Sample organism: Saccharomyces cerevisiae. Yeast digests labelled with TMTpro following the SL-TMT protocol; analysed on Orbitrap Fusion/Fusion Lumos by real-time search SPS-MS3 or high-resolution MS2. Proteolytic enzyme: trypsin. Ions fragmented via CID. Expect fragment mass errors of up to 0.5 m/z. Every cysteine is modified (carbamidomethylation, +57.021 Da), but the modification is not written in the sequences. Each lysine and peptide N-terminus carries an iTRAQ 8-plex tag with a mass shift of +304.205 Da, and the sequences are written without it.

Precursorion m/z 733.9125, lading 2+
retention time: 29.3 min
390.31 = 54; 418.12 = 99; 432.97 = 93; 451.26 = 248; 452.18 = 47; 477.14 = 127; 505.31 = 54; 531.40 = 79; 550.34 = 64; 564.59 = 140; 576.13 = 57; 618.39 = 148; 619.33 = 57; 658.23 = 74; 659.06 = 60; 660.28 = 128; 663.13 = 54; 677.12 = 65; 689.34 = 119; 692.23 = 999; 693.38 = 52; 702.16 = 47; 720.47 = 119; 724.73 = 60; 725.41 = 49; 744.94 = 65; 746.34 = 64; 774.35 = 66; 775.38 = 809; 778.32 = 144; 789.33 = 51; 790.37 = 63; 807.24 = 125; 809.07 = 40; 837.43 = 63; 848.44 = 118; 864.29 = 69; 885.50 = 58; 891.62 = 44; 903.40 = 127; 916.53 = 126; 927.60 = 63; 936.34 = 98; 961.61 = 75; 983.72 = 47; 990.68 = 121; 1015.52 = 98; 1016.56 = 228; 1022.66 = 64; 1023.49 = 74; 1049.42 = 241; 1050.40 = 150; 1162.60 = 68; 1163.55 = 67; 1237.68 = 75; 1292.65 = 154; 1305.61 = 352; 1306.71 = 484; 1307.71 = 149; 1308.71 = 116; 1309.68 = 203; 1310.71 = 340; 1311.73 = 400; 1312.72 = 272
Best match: LLEDAGFIER
Conf.: 99%
Molecular formula: C59[13C]7H107N16[15N]O20
Explained intensity: 35%
Bonds covered: 7 of 9
Species: Saccharomyces cerevisiae
Observed mass: 1465.810 Da
Order taken from the database: A5-G6, F7-I8
Fragment assignments: {"390.31": "a1", "418.12": "b1", "531.40": "b2", "660.28": "b3", "692.23": "y6", "693.38": "y6 isotope", "775.38": "b4", "789.33": "y7-H2O", "790.37": "y7-NH3", "807.24": "y7", "885.50": "b6-H2O", "903.40": "b6", "936.34": "y8", "1049.42": "y9", "1163.55": "b8", "1292.65": "b9"}